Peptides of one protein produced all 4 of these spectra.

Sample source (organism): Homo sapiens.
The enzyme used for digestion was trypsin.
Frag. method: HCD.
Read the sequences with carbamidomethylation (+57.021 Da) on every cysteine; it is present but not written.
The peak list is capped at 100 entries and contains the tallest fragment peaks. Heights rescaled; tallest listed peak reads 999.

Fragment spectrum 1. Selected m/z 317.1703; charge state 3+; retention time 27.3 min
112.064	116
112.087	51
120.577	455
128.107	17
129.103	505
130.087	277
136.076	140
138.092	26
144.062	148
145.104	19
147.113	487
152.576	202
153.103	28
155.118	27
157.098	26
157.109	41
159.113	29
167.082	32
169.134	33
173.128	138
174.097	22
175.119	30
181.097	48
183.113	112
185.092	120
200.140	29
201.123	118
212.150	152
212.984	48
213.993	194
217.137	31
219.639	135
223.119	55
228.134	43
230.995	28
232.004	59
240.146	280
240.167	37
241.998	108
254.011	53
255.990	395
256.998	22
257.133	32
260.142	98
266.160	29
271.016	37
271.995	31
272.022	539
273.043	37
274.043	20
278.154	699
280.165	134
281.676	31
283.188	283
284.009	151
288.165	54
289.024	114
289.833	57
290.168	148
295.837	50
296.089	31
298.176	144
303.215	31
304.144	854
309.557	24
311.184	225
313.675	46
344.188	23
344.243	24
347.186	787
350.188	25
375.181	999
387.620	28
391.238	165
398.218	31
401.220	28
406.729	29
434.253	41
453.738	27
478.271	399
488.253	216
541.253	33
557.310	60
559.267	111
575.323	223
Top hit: RM[+15.9949]APSIMK, confident
Interpreted peaks: 112.087 (imm(R-NH3)), 129.103 (y(1)-H2O), 130.087 (y(1)-NH3), 144.062 (b(2)-NH3^2), 147.113 (y(1)), 152.576 (b(2)^2), 157.098 (int PS-CO), 167.082 (int PS-H2O), 173.128 (int SI-CO), 183.113 (int SI-H2O), 185.092 (int PS), 201.123 (int SI), 240.146 (b(2)-CH4SO), 260.142 (y(2)-H2O), 278.154 (y(2)), 280.165 (int PSI-H2O), 288.165 (y(5)^2), 295.837 (precursor-CH4SO^3), 298.176 (int PSI), 304.144 (b(2)), 311.184 (b(3)-CH4SO), 347.186 (a(3)), 375.181 (b(3)), 391.238 (y(3)), 478.271 (y(4)), 541.253 (b(5)-H2O), 557.310 (y(5)-H2O), 559.267 (b(5)), 575.323 (y(5))

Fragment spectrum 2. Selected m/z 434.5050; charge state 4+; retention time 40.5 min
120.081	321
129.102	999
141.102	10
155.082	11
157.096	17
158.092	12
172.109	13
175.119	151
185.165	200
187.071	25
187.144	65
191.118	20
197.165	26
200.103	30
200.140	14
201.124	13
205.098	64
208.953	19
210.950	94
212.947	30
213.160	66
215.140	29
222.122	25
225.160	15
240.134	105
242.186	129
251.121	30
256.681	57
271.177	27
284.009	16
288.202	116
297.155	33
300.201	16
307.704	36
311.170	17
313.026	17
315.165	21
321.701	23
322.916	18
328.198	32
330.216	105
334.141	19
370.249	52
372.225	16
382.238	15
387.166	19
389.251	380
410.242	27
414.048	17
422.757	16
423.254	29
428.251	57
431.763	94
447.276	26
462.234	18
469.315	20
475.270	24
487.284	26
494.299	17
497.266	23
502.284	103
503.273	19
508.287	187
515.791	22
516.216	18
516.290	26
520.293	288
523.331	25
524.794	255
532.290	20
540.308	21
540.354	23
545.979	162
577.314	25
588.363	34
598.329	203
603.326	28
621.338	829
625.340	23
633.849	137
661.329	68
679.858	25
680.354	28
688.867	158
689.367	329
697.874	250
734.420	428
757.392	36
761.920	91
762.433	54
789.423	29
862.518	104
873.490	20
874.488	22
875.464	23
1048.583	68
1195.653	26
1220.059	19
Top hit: VLKQAFGEKITMTIR, confident
Interpreted peaks: 120.081 (imm(F)), 158.092 (y(1)-NH3), 172.109 (int QA-CO), 175.119 (y(1)), 185.165 (a(2)), 187.071 (int GE), 187.144 (int IT-CO), 200.103 (int QA), 205.098 (int FG), 213.160 (b(2)), 215.140 (int IT), 242.186 (int LK), 271.177 (y(2)-NH3), 288.202 (y(2)), 297.155 (int GEK-H2O), 311.170 (y(5)^2), 315.165 (int GEK), 328.198 (int KQA), 334.141 (int FGE), 372.225 (b(10)^3), 389.251 (y(3)), 422.757 (y(7)-H2O^2), 423.254 (y(7)-NH3^2), 428.251 (int GEKI), 431.763 (y(7)^2), 462.234 (int FGEK), 469.315 (b(4)), 475.270 (int KQAF), 487.284 (y(8)-H2O^2), 502.284 (y(4)-H2O), 503.273 (y(4)-NH3), 508.287 (y(13)^3), 515.791 (y(9)-H2O^2), 516.290 (y(9)-NH3^2), 520.293 (y(4)), 523.331 (b(5)-NH3), 524.794 (y(9)^2), 540.354 (b(5)), 545.979 (y(14)^3), 598.329 (y(10)^2), 603.326 (y(5)-H2O), 621.338 (y(5)), 625.340 (y(11)-NH3^2), 633.849 (y(11)^2), 688.867 (y(12)-H2O^2), 689.367 (y(12)-NH3^2), 697.874 (y(12)^2), 734.420 (y(6)), 761.920 (y(13)^2), 862.518 (y(7)), 873.490 (b(8)), 1048.583 (y(9)), 1195.653 (y(10))

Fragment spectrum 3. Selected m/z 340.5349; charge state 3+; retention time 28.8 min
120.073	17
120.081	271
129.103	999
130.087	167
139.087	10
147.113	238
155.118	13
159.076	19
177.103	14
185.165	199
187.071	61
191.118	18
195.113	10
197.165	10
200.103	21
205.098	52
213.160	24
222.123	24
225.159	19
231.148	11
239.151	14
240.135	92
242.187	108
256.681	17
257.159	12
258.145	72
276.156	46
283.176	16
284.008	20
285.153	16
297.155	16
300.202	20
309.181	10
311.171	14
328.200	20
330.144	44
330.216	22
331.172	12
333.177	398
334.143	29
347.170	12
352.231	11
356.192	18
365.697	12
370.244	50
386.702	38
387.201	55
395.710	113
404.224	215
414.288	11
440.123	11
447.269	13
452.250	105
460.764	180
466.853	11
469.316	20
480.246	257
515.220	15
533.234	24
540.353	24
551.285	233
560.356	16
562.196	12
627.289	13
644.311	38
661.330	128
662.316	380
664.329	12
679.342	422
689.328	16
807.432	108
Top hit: VLKQAFGEK, confident
Interpreted peaks: 120.081 (imm(F)), 129.103 (y(1)-H2O), 130.087 (y(1)-NH3), 147.113 (y(1)), 159.076 (int GE-CO), 177.103 (int FG-CO), 185.165 (a(2)), 187.071 (int GE), 200.103 (int QA), 205.098 (int FG), 213.160 (b(2)), 242.187 (int LK), 257.159 (int KQ), 258.145 (y(2)-H2O), 276.156 (y(2)), 328.200 (int KQA), 331.172 (y(6)-H2O^2), 333.177 (y(3)), 334.143 (int FGE), 347.170 (int QAF), 370.244 (int LKQ), 395.710 (y(7)-NH3^2), 404.224 (y(7)^2), 452.250 (y(8)-NH3^2), 460.764 (y(8)^2), 469.316 (b(4)), 480.246 (y(4)), 540.353 (b(5)), 551.285 (y(5)), 661.330 (y(6)-H2O), 662.316 (y(6)-NH3), 679.342 (y(6)), 807.432 (y(7))

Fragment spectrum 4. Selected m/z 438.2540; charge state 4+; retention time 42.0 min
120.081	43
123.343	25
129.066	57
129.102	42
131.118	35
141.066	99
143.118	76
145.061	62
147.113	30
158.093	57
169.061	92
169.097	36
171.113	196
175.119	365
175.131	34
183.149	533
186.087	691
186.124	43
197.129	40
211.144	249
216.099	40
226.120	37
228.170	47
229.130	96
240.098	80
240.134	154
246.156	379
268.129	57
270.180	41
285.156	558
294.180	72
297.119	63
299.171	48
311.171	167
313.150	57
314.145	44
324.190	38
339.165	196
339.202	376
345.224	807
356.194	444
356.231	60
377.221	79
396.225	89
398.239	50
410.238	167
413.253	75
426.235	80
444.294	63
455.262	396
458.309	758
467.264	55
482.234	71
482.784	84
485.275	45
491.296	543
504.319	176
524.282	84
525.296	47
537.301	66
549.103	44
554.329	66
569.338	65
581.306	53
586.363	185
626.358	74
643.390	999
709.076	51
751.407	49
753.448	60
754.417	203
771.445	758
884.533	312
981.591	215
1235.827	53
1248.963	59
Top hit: ANVAVVSGAPLQGQLVAR, confident
Interpreted peaks: 129.066 (int GA), 143.118 (int VA-CO), 145.061 (int SG), 158.093 (a(2)), 169.061 (b(2)-NH3), 169.097 (int AP), 171.113 (int VA), 175.119 (y(1)), 183.149 (int PL-CO), 186.087 (b(2)), 211.144 (int PL), 216.099 (int SGA), 226.120 (int GAP), 229.130 (y(2)-NH3), 246.156 (y(2)), 268.129 (b(3)-NH3), 270.180 (int VAV), 285.156 (b(3)), 299.171 (int LQG), 313.150 (int SGAP), 314.145 (int QGQ), 339.165 (b(4)-NH3), 339.202 (int PLQ), 345.224 (y(3)), 356.194 (b(4)), 396.225 (int PLQG), 398.239 (int GQLV), 410.238 (int APLQ), 455.262 (b(5)), 458.309 (y(4)), 482.784 (y(9)-NH3^2), 491.296 (y(9)^2), 524.282 (int PLQGQ), 537.301 (b(6)-NH3), 554.329 (b(6)), 569.338 (y(5)-NH3), 586.363 (y(5)), 626.358 (y(6)-NH3), 643.390 (y(6)), 751.407 (b(9)-H2O), 754.417 (y(7)-NH3), 771.445 (y(7)), 884.533 (y(8)), 981.591 (y(9))

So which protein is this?
Syntenin-1 (SDCBP, O00560).

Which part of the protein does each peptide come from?
ANVAVVSGAPLQGQLVAR (68-85), VLKQAFGEK (177-185), VLKQAFGEKITMTIR (177-191), RMAPSIMK (281-288).

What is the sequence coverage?
Covered: 41 of 298 residues = 14%.